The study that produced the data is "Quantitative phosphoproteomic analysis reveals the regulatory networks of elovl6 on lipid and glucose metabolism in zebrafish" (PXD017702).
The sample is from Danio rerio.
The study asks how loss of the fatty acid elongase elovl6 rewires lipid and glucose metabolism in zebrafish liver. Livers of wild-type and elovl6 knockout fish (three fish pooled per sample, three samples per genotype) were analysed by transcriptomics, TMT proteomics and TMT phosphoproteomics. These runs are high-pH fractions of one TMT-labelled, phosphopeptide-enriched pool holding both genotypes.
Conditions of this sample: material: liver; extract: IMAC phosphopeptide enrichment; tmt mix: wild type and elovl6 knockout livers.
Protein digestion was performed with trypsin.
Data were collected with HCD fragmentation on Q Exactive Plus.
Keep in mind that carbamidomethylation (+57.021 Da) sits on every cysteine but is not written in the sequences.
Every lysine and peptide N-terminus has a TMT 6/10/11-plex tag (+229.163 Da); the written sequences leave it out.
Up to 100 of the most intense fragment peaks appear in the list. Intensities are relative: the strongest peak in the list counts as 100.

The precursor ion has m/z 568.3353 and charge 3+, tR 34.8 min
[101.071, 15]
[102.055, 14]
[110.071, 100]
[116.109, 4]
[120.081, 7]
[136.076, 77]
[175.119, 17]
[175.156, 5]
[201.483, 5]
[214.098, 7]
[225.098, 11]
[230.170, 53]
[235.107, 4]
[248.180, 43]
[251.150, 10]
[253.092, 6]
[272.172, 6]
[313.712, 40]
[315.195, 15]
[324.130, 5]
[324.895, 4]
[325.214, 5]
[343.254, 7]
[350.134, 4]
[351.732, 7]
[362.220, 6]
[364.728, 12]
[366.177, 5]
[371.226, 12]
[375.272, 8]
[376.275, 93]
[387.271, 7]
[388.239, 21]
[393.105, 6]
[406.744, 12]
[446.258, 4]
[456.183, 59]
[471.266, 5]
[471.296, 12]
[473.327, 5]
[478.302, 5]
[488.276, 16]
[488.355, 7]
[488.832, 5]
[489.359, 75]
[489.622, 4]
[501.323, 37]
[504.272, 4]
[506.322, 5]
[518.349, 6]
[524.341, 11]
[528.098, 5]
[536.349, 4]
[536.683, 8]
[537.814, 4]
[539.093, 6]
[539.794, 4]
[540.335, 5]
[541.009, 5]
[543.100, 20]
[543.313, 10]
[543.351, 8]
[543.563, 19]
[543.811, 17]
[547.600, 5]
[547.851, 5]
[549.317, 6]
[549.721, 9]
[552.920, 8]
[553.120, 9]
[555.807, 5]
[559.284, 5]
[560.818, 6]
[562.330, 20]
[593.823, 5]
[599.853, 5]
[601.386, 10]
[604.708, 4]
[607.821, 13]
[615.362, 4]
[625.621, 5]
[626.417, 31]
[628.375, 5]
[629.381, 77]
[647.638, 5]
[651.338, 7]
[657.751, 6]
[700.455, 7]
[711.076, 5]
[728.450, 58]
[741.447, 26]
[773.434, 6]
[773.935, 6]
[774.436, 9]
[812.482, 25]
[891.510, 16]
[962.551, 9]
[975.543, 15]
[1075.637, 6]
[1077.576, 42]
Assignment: SALQVYADHLK
Certainty: 99%
Close rivals: nothing close
PTMs: only the fixed ones
Elemental formula: C72[13C]8H129N17[15N]2O21
Calculated mass: 1701.9820 Da
Mass error: +1.2 ppm
Cleavages seen: 9 of 10
Precursor neutral mass: 1701.984 Da
Order not fixed by the main ion series: S1-A2
Annotated peaks: imm. H 110.071; y1 376.275; b4 629.381; imm. Y 136.076; y2 489.359; b5 728.450; tag ion 230.170; b8 1077.576; y3^2 313.712; b3 501.323; y3 626.417; y4 741.447; y5 812.482; b2 388.239; precursor-H2O^3 562.330; b6 891.510; y6^2 488.276; imm. Q 101.071; y6 975.543; b9^2 607.821; y5^2 406.744; y4^2 371.226; int. DH-CO 225.098; int. HL 251.150; a4 601.386; b7 962.551; a5 700.455; int. DH 253.092; y4-H2O^2 362.220; int. ADH 324.130; int. DHL 366.177; a3 473.327; int. YAD 350.134; y7^2 537.814; int. YA 235.107